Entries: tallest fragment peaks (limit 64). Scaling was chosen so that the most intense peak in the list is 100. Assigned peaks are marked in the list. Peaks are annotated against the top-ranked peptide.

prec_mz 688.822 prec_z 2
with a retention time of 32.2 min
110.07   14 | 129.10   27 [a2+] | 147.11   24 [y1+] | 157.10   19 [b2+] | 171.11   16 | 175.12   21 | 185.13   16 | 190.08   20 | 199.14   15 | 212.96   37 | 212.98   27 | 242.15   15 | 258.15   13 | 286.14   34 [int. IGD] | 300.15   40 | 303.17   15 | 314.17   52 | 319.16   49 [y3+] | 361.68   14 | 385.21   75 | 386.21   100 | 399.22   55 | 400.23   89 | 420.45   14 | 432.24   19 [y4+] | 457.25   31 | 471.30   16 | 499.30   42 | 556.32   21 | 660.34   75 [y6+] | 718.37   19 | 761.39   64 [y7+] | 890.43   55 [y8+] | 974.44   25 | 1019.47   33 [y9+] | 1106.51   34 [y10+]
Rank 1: VGNSEETPMIGDK [0.99]
Calculated monoisotopic mass: 1375.6289 Da | Share of listed intensity explained: 35% | Cleavages seen: 9 of 12 | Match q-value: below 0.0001 | From protein: peptidylprolyl isomerase (FKBP5, G3MXV0) | Residues: 40-52 | Taxon: Bos taurus

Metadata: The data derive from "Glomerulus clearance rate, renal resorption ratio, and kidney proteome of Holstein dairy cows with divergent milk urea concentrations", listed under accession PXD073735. Sample organism: Bos taurus. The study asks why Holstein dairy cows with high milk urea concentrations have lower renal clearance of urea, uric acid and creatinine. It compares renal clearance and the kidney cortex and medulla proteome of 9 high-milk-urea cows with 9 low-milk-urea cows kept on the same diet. Conditions of this sample: strain: German Holstein; material: kidney cortex and medulla; medium: total mixed ration, 15% crude protein. Enzymatic digestion was performed using trypsin. Instrument | Q Exactive HF.